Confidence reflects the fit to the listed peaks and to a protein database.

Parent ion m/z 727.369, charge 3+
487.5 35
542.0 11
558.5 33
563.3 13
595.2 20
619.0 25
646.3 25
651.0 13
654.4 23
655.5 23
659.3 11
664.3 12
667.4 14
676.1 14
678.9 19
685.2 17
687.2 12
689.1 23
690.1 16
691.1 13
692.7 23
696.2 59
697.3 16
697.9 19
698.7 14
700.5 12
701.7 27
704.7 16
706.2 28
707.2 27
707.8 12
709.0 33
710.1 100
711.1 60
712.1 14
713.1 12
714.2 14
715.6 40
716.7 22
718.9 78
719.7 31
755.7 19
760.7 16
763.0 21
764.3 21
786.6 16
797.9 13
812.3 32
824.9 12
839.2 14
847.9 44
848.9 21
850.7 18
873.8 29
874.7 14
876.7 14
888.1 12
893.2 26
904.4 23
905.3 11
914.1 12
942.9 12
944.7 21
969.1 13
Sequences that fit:
#1 VMVHQPSGGASGQASDIAIQAR | strong, 95%
PTMs: none
Calculated mass: 2179.0804 Da
Neutral mass: 2179.085 Da
Residues whose order the peaks leave open: V1-S7, G8-Q13, Q20-R22
Peaks accounted for: 487.5 = y4; 558.5 = y5; 619.0 = b13^2; 692.7 = b6 or y15-H2O^2; 701.7 = y15^2; 755.7 = b16^2; 786.6 = y7; 812.3 = b17^2; 847.9 = b18^2; 873.8 = y8; 874.7 = y8 13C; 904.4 = b19^2; 944.7 = y9

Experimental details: organism=Selaginella moellendorffii. Sample details: run type: fraction series; material: green tissue; extract: native protein extract, size exclusion chromatography; fraction: SEC fraction 12. The enzyme used for digestion was trypsin. Spectra from Orbitrap Fusion Lumos. Fragment masses are of low resolution, good to about 0.5 m/z.